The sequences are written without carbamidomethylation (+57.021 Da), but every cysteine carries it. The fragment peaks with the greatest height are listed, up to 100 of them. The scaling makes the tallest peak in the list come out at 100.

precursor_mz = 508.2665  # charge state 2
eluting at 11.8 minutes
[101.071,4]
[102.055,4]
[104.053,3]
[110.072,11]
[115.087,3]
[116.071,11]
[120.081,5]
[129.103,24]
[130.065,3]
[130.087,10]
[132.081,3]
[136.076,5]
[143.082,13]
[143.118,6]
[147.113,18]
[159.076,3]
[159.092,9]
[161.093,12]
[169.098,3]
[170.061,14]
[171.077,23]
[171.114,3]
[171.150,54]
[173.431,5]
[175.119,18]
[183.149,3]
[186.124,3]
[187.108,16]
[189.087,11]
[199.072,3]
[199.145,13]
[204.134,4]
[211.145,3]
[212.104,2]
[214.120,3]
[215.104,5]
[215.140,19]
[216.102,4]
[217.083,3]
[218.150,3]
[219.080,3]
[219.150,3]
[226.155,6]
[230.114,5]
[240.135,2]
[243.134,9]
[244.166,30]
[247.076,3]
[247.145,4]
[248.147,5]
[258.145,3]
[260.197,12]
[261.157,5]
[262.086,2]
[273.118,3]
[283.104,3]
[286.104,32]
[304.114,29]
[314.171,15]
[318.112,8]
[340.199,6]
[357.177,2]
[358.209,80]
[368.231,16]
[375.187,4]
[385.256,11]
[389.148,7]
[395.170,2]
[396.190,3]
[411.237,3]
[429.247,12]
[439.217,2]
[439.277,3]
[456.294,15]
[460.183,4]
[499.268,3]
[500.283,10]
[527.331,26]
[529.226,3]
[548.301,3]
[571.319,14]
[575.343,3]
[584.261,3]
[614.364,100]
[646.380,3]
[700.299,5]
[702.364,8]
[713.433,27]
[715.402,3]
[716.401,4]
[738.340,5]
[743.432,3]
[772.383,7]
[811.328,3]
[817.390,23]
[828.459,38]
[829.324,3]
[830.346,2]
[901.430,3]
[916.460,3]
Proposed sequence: VVDMAAAPGGK
Estimated confidence: 99%
Formula: C43H74N12O14S; Precursor error: +1.6 ppm; Bonds covered: 10 of 10; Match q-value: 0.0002; Residues the ladder does not order: none
Interpreted peaks: 147.113 y1 +K, 204.134 y2 +G, 261.157 y3 +G, 358.209 y4 +P, 429.247 y5 +A, 500.283 y6 +A, 571.319 y7 +A, 702.364 y8 +M, 817.390 y9 +D, 916.460 y10 +V, 199.145 b2 +VV, 314.171 b3 +D, 129.103 y1-H2O, 130.087 y1-NH3, 186.124 y2-H2O, 187.108 y2-NH3, 340.199 y4-H2O, 171.150 a2, 499.268 prec-H2O²⁺, 212.104 internal-PGG, 214.120 internal-AAA, 240.135 internal-AAP, 318.112 internal-DMA, 389.148 internal-DMAA, 104.053 imm(M)

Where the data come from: Sample organism: Arabidopsis thaliana. Sample conditions: strain: T87 cell line; material: cultured cells; genotype: stably expressing 3xFLAG-10xHis-NRPE1 and GFP; extract: anti-FLAG affinity purified Pol V complex; medium: JPL3 medium. Cleaved with trypsin. Tandem mass spectra were obtained on Q Exactive by means of HCD fragmentation.